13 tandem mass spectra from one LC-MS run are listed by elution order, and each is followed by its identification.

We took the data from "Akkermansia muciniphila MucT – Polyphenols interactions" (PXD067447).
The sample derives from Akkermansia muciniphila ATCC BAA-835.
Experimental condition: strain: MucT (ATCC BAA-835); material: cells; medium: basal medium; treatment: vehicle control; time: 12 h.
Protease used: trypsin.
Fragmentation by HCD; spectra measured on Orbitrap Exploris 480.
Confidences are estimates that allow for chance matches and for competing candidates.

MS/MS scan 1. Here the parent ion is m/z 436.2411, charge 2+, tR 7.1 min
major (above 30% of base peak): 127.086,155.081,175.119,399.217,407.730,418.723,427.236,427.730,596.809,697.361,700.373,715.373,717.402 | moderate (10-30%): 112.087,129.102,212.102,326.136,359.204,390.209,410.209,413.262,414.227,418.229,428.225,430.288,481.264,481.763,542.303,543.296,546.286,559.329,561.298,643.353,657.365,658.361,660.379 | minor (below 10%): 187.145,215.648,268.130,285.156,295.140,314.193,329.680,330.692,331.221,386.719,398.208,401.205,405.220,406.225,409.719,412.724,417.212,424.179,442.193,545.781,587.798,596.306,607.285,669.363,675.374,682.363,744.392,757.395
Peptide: GPGTEVRR (0.99)
Chemical formula: C35H62N14O12 | Matched intensity: 64% | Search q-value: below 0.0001 | Protein match: Ketol-acid reductoisomerase (NADP(+)) (ilvC, B2URB8) | Taxon: Akkermansia muciniphila
Matched peaks: 175.119: y1 | 331.221: y2 | 430.288: y3 | 559.329: y4 | 660.379: y5 | 330.692: y5^2 | 717.402: y6 | 359.204: y6^2 | 407.730: y7^2 | 155.081: b2 | 212.102: b3 | 442.193: b5 | 697.361: b7 | 314.193: y2-17 | 413.262: y3-17 | 542.303: y4-17 | 643.353: y5-17 | 700.373: y6-17 | 399.217: y7-17^2 | 295.140: b4-18 | 424.179: b5-18 | 127.086: a2 | 669.363: a7 | 427.236: precursor-18^2 | 427.730: precursor-17^2 | 112.087: imm R-17

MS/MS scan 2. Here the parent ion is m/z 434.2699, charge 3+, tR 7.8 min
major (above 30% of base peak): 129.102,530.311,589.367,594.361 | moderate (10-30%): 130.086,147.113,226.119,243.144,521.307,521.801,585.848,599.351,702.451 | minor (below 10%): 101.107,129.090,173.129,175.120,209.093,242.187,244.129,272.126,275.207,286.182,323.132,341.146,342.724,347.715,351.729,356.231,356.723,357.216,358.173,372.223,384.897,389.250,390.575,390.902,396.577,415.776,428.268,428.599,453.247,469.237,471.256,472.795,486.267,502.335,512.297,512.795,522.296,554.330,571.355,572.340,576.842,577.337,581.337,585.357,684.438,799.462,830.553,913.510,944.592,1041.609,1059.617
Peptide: IKDNKLSLNKK (0.99)
Chemical formula: C57H105N17O17 | Matched intensity: 86% | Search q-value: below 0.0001 | Protein match: Carboxyl-terminal protease (Amuc_1631, B2UM07) | Taxon: Akkermansia muciniphila
Matched peaks: 147.113: y1 | 275.207: y2 | 389.250: y3 | 502.335: y4 | 589.367: y5 | 702.451: y6 | 351.729: y6^2 | 830.553: y7 | 415.776: y7^2 | 944.592: y8 | 472.795: y8^2 | 1059.617: y9 | 530.311: y9^2 | 594.361: y10^2 | 396.577: y10^3 | 242.187: b2 | 357.216: b3 | 471.256: b4 | 599.351: b5 | 356.723: b6^2 | 799.462: b7 | 129.102: y1-18 | 130.086: y1-17 | 372.223: y3-17 | 571.355: y5-18 | 572.340: y5-17 | 286.182: y5-18^2 | 684.438: y6-18 | 342.724: y6-18^2 | 1041.609: y9-18 | 521.307: y9-18^2 | 521.801: y9-17^2 | 585.357: y10-18^2 | 585.848: y10-17^2 | 453.247: b4-18 | 581.337: b5-18 | 347.715: b6-18^2 | 428.268: precursor-18^3 | 428.599: precursor-17^3 | 243.144: NK internal | 244.129: KD internal | 356.231: NKL internal | 358.173: KDN internal | 486.267: KDNK internal | 101.107: imm K

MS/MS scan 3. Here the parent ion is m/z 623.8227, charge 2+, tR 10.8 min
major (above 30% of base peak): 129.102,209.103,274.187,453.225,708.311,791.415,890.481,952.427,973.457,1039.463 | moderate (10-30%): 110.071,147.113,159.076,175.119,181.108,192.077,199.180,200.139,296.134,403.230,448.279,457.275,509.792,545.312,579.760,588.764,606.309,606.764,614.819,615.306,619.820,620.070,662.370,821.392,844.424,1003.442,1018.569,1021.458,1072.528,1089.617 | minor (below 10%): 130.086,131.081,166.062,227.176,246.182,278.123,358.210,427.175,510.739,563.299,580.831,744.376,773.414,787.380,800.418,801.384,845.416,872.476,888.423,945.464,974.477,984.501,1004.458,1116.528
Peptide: LLDSGSRDEVR (0.99)
Chemical formula: C50H87N17O20 | Matched intensity: 28% | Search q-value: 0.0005 | Protein match: Gamma-glutamyl phosphate reductase (proA, B2UNZ6) | Taxon: Akkermansia muciniphila
Matched peaks: 175.119: y1 | 274.187: y2 | 403.230: y3 | 453.225: y8^2 | 510.739: y9^2 | 227.176: b2 | 973.457: b9 | 1072.528: b10 | 801.384: y7-17 | 888.423: y8-17 | 1003.442: y9-17 | 1116.528: y10-17 | 199.180: a2 | 945.464: a9 | 614.819: precursor-18^2 | 615.306: precursor-17^2
Probable second peptide in the scan: SAAKVEVDTTVK, 2+, precursor 624.34. Ions: 147.113: y1 | 159.076: b2 | 246.182: y2 | 358.210: b4 | 448.279: y4 | 457.275: b5 | 563.299: y5 | 662.370: y6 | 791.415: y7 | 800.418: b8 | 890.481: y8 | 1089.617: y10

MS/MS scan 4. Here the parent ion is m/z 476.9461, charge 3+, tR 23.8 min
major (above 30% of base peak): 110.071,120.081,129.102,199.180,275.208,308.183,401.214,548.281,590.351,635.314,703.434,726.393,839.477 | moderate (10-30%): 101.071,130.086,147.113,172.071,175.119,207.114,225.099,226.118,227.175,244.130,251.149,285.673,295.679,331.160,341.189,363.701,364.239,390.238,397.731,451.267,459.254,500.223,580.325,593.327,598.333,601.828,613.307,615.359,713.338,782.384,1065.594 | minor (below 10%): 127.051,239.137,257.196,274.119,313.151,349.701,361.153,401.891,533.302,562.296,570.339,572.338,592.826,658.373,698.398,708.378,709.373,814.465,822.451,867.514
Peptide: LLHSFQLLSDKK (0.99)
Chemical formula: C66H109N17O18 | Matched intensity: 69% | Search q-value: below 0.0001 | Protein match: Ribosome-binding ATPase YchF (ychF, B2UNH1) | Taxon: Akkermansia muciniphila
Matched peaks: 147.113: y1 | 275.208: y2 | 390.238: y3 | 239.137: y4^2 | 590.351: y5 | 295.679: y5^2 | 703.434: y6 | 1065.594: y9 | 533.302: y9^2 | 601.828: y10^2 | 658.373: y11^2 | 227.175: b2 | 451.267: b4 | 598.333: b5 | 726.393: b6 | 363.701: b6^2 | 839.477: b7 | 129.102: y1-18 | 130.086: y1-17 | 257.196: y2-18 | 459.254: y4-18 | 572.338: y5-18 | 814.465: y7-17 | 592.826: y10-18^2 | 580.325: b5-18 | 708.378: b6-18 | 709.373: b6-17 | 822.451: b7-17 | 199.180: a2 | 570.339: a5 | 698.398: a6 | 225.099: HS internal | 244.130: DK internal | 251.149: LH internal | 313.151: SDK-18 internal | 331.160: SDK internal | 500.223: HSFQ internal | 101.071: imm Q | 110.071: imm H | 120.081: imm F | 593.327: y10-18^2+i

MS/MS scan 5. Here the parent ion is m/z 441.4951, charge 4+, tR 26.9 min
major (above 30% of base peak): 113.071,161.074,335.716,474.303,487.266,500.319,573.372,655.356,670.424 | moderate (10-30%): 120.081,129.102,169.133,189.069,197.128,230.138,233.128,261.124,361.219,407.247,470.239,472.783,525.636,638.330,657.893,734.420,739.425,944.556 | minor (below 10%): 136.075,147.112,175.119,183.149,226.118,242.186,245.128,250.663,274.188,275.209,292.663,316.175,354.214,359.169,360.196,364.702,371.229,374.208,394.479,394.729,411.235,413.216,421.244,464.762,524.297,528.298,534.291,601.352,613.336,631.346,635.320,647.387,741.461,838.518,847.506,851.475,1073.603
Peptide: GMPYLKEPLSFPQKK (0.99)
Chemical formula: C83H131N19O21S | Matched intensity: 32% | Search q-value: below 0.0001 | Protein match: Sel1 domain protein repeat-containing protein (Amuc_2163, B2UPU2) | Taxon: Akkermansia muciniphila
Matched peaks: 147.112: y1 | 275.209: y2 | 500.319: y4 | 250.663: y4^2 | 647.387: y5 | 734.420: y6 | 847.506: y7 | 944.556: y8 | 472.783: y8^2 | 1073.603: y9 | 601.352: y10^2 | 657.893: y11^2 | 739.425: y12^2 | 525.636: y13^3 | 394.479: y13^4 | 189.069: b2 | 129.102: y1-18 | 528.298: y9-18^2 | 161.074: a2 | 354.214: PQK internal | 371.229: LKE internal | 374.208: PYL internal | 534.291: YLKE internal | 631.346: PYLKE internal | 120.081: imm F | 136.075: imm Y | 394.729: y13^4+i
Probable second peptide in the scan: KNPFPAPVLSVR, 3+, precursor 442.26. Ions: 175.119: y1 | 274.188: y2 | 361.219: y3 | 474.303: y4 | 487.266: b4 | 573.372: y5 | 655.356: b6 | 670.424: y6 | 741.461: y7 | 838.518: y8 | 851.475: b8

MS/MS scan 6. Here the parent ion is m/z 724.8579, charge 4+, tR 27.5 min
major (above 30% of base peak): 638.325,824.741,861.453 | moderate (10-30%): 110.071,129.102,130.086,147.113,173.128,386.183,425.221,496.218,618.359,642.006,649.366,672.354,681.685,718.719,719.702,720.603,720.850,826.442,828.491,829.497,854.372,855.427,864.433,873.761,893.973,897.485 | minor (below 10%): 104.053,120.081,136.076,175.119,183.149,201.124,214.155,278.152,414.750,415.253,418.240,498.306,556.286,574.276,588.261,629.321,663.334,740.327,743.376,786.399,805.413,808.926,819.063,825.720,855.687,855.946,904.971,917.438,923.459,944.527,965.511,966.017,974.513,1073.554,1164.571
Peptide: IRLDGLTYGGFRKEDSPHNAEDFMK (0.90)
Chemical formula: C127H194N36O40S | Matched intensity: 42% | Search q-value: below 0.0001 | Protein match: Uncharacterized protein (Amuc_1786, B2UMP8) | Taxon: Akkermansia muciniphila
Matched peaks: 147.113: y1 | 278.152: y2 | 425.221: y3 | 740.327: y6 | 854.372: y7 | 496.218: y8^2 | 588.261: y10^2 | 498.306: b4 | 861.453: b15^2 | 904.971: b16^2 | 681.685: b18^3 | 719.702: b19^3 | 743.376: b20^3 | 786.399: b21^3 | 824.741: b22^3 | 873.761: b23^3 | 917.438: b24^3 | 129.102: y1-18 | 130.086: y1-17 | 720.603: precursor-17^4 | 104.053: imm M | 110.071: imm H | 120.081: imm F | 136.076: imm Y | 720.850: precursor-17^4+i

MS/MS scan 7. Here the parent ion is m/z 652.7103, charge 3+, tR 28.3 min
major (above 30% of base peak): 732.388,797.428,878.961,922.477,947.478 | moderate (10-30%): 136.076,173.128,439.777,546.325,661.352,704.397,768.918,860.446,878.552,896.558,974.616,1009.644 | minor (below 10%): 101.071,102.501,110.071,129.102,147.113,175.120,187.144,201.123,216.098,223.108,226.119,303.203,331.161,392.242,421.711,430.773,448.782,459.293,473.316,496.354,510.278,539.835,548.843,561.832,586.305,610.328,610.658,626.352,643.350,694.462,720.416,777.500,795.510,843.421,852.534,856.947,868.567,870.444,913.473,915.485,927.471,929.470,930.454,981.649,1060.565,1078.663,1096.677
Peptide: LLRIPTTTLSQADSGVGVK (0.99)
Chemical formula: C85H150N24O28 | Matched intensity: 45% | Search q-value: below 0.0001 | Protein match: 3-dehydroquinate synthase (Amuc_0671, B2UPX3) | Taxon: Akkermansia muciniphila
Matched peaks: 147.113: y1 | 303.203: y3 | 459.293: y5 | 546.325: y6 | 661.352: y7 | 732.388: y8 | 860.446: y9 | 947.478: y10 | 1060.565: y11 | 694.462: b6 | 795.510: b7 | 896.558: b8 | 448.782: b8^2 | 1009.644: b9 | 1096.677: b10 | 548.843: b10^2 | 129.102: y1-18 | 843.421: y9-17 | 929.470: y10-18 | 930.454: y10-17 | 777.500: b7-18 | 878.552: b8-18 | 439.777: b8-18^2 | 1078.663: b10-18 | 539.835: b10-18^2 | 768.918: b15-18^2 | 868.567: a8 | 981.649: a9 | 173.128: LS-28 internal | 201.123: LS internal | 216.098: SQ internal | 101.071: imm Q

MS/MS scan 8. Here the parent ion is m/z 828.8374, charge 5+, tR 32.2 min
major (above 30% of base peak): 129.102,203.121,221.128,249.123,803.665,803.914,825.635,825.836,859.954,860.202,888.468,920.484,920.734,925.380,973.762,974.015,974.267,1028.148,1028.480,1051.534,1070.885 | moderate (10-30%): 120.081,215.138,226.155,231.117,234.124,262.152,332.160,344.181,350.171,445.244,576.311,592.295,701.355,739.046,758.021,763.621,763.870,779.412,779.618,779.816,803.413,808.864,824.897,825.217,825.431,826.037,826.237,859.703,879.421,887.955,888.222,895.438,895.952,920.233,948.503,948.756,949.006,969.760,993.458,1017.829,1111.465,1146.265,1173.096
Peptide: TFTLELPKPPSGEKSAIELPSKSTYIFGKNSTDSNISR (0.90)
Chemical formula: C184H295N47O61 | Matched intensity: 30% | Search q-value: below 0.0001 | Protein match: Uncharacterized protein (Amuc_0174, B2ULX4) | Taxon: Akkermansia muciniphila
Matched peaks: 262.152: y2 | 576.311: y5 | 879.421: y8 | 993.458: y9 | 895.438: y16^2 | 1051.534: y19^2 | 701.355: y19^3 | 739.046: y20^3 | 1070.885: y30^3 | 249.123: b2 | 350.171: b3 | 592.295: b5 | 231.117: b2-18 | 332.160: b3-18 | 445.244: b4-18 | 221.128: a2 | 825.431: precursor-17^5 | 344.181: TLE internal | 120.081: imm F | 825.635: precursor-17^5+i | 825.836: precursor-17^5+2i | 826.037: precursor-17^5+3i

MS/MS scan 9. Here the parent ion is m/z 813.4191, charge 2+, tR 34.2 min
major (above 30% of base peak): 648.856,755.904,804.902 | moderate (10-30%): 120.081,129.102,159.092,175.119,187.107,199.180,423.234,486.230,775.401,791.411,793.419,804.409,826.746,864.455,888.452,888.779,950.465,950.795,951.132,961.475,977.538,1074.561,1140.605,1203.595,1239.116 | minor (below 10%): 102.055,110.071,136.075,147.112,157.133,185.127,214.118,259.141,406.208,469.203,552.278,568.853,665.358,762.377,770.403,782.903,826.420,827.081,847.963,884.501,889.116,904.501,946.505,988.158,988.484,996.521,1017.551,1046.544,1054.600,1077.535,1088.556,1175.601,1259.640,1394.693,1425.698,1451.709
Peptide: DVDRYLAQIEFTR (0.99)
Chemical formula: C72H112N20O23 | Matched intensity: 62% | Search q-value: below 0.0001 | Protein match: Nitroreductase (Amuc_2137, B2UPR8) | Taxon: Akkermansia muciniphila
Matched peaks: 175.119: y1 | 423.234: y3 | 552.278: y4 | 665.358: y5 | 793.419: y6 | 864.455: y7 | 977.538: y8 | 1140.605: y9 | 648.856: y10^2 | 755.904: y12^2 | 486.230: b4 | 762.377: b6 | 961.475: b8 | 1074.561: b9 | 1203.595: b10 | 1451.709: b12 | 259.141: y2-17 | 406.208: y3-17 | 775.401: y6-18 | 1394.693: y11-17 | 469.203: b4-17 | 187.107: a2 | 1175.601: a10 | 804.409: precursor-18^2 | 804.902: precursor-17^2 | 157.133: LA-28 internal | 185.127: LA internal | 102.055: imm E | 120.081: imm F | 136.075: imm Y

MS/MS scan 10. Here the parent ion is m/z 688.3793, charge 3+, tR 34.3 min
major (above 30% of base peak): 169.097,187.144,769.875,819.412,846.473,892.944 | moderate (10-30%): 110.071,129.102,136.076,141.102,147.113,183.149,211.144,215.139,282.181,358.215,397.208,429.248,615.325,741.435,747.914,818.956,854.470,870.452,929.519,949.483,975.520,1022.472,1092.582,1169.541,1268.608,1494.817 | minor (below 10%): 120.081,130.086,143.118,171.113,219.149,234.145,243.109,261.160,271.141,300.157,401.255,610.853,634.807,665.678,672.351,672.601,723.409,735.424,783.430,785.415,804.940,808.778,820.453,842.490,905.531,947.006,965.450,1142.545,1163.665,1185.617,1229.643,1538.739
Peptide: LGGGAAAAPIVKEFFETEKK (0.90)
Chemical formula: C95H151N23O28 | Matched intensity: 17% | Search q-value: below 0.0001 | Protein match: Peptidoglycan glycosyltransferase (Amuc_0514, B2UNY2) | Taxon: Akkermansia muciniphila
Matched peaks: 147.113: y1 | 1185.617: y9 | 1494.817: y12 | 747.914: y12^2 | 783.430: y13^2 | 818.956: y14^2 | 854.470: y15^2 | 947.006: y18^2 | 975.520: y19^2 | 171.113: b2 | 129.102: y1-18 | 130.086: y1-17 | 143.118: a2 | 120.081: imm F
Probable second peptide in the scan: APIFVGGGVVFGPRPCDYSK, 3+, precursor 689.36. Ions: 169.097: b2 | 234.145: y2 | 282.181: b3 | 397.208: y3 | 429.248: b4 | 965.450: y8 | 1022.472: y9 | 1169.541: y10 | 1268.608: y11 | 1538.739: y15

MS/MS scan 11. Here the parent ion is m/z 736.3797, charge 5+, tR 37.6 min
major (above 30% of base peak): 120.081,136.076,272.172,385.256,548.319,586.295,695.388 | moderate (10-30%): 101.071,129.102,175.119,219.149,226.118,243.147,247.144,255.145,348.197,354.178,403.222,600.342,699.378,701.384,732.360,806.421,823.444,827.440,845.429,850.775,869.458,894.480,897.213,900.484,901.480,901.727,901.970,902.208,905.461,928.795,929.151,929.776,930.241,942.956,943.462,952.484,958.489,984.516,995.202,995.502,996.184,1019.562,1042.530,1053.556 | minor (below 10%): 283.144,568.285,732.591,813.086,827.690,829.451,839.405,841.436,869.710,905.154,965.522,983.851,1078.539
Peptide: FVNKGWNESELNRFYKAPQQLYAAQFYIPR (0.90)
Chemical formula: C173H249N45O45 | Matched intensity: 58% | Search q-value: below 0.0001 | Protein match: PA14 domain-containing protein (Amuc_1246, B2URI6) | Taxon: Akkermansia muciniphila
Matched peaks: 175.119: y1 | 272.172: y2 | 385.256: y3 | 548.319: y4 | 695.388: y5 | 348.197: y5^2 | 823.444: y6 | 894.480: y7 | 965.522: y8 | 247.144: b2 | 942.956: b15^2 | 1042.530: b17^2 | 813.086: b20^3 | 850.775: b21^3 | 928.795: b23^3 | 952.484: b24^3 | 255.145: y2-17 | 806.421: y6-17 | 219.149: a2 | 226.118: PQ internal | 243.147: NK internal | 354.178: PQQ internal | 101.071: imm Q | 120.081: imm F | 136.076: imm Y | 943.462: b15^2+i

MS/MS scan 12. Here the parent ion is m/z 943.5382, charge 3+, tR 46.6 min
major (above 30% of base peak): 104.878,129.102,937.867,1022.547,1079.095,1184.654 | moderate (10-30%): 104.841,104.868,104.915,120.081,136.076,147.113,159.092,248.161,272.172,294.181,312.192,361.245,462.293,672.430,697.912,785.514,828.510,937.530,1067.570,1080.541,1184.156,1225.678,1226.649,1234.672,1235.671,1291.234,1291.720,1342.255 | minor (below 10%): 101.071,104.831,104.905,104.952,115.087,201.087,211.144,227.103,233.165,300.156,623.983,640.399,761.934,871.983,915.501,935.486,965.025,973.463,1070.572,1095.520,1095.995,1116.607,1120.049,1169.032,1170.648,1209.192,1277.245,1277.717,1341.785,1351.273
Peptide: RAEVLAIVSALRDQGYSVDLPLTLTK (0.90)
Chemical formula: C126H214N34O39 | Matched intensity: 62% | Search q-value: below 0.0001 | Protein match: Histidine--tRNA ligase (Amuc_1397, B2UKU8) | Taxon: Akkermansia muciniphila
Matched peaks: 147.113: y1 | 248.161: y2 | 361.245: y3 | 462.293: y4 | 672.430: y6 | 785.514: y7 | 640.399: b12^2 | 697.912: b13^2 | 761.934: b14^2 | 871.983: b16^2 | 915.501: b17^2 | 965.025: b18^2 | 1022.547: b19^2 | 1079.095: b20^2 | 1184.156: b22^2 | 1234.672: b23^2 | 1291.234: b24^2 | 129.102: y1-18 | 1070.572: b20-17^2 | 1225.678: b23-18^2 | 937.530: precursor-18^3 | 937.867: precursor-17^3 | 201.087: AE internal | 211.144: LP internal | 294.181: PLT-18 internal | 300.156: AEV internal | 312.192: PLT internal | 101.071: imm Q | 136.076: imm Y | 1184.654: b22^2+i

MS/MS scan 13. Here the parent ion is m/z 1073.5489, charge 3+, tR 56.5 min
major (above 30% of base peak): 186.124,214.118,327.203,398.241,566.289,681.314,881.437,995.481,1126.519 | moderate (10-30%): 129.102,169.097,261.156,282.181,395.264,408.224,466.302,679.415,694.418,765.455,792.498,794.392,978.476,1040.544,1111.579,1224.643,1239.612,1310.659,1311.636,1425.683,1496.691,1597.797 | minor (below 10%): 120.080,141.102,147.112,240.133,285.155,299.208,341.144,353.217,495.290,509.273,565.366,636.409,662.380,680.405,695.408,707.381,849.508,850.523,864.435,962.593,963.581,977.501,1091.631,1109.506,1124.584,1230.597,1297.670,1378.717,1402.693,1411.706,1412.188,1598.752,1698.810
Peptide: NVIAPALIGLEATEQTTADALMNSLDGTFNK (0.99)
Chemical formula: C139H228N36O49S | Matched intensity: 78% | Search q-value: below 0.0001 | Protein match: Enolase (eno, B2UQE2) | Taxon: Akkermansia muciniphila
Matched peaks: 147.112: y1 | 261.156: y2 | 408.224: y3 | 509.273: y4 | 566.289: y5 | 681.314: y6 | 794.392: y7 | 881.437: y8 | 995.481: y9 | 1126.519: y10 | 1239.612: y11 | 1310.659: y12 | 1425.683: y13 | 1496.691: y14 | 1698.810: y16 | 214.118: b2 | 327.203: b3 | 398.241: b4 | 495.290: b5 | 679.415: b7 | 792.498: b8 | 849.508: b9 | 962.593: b10 | 1091.631: b11 | 129.102: y1-18 | 1109.506: y10-17 | 1402.693: y27-17^2 | 662.380: b7-17 | 186.124: a2 | 299.208: a3 | 141.102: AP-28 internal | 169.097: AP internal | 240.133: APA internal | 282.181: IAP internal | 353.217: IAPA internal | 395.264: PALI internal | 120.080: imm F